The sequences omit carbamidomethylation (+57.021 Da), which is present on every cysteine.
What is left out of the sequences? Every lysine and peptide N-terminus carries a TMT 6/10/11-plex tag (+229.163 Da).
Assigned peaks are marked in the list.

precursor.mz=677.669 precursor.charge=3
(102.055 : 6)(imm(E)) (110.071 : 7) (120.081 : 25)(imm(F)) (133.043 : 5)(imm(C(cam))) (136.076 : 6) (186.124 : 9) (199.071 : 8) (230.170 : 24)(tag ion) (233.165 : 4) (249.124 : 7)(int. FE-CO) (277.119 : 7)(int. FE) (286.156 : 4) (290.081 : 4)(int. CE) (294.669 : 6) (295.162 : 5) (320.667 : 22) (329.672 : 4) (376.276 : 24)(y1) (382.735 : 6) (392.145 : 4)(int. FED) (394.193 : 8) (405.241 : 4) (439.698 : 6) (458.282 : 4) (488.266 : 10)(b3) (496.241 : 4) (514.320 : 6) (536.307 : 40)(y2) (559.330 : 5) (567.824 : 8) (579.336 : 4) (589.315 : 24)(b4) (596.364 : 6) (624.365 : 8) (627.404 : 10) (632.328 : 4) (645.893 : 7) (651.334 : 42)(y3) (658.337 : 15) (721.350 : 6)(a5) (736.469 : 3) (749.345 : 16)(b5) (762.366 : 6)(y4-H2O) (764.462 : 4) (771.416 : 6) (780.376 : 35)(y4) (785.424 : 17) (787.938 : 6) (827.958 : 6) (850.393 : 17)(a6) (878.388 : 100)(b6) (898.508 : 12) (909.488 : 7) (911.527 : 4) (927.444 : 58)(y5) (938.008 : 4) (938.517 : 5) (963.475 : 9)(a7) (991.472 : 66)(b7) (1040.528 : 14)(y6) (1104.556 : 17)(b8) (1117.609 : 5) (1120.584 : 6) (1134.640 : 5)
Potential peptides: {"GSNTCELIFEDCK": 0.99}
Modifications: only the fixed ones | Molecular formula: C80[13C]8H141N19[15N]2O29S2 | Theoretical neutral mass: 2029.9855 Da | Backbone bonds with an ion: 10 of 12 | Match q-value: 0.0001 | Species: Felis catus | Order taken from the database: G1-N3
Likely interfering peptide: LDTPELPVEVNPARPR (3+, m/z 678.05): b2 458.282, b3 559.330, y5 596.364, b5 785.424, b6 898.508, y8 938.517, y10 1134.640

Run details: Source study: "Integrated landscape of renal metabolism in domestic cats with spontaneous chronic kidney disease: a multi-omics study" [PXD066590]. The sample was prepared from Felis catus. Recorded for this sample: material: kidney medulla. Digestion: trypsin. Instrument used: Orbitrap Fusion Lumos.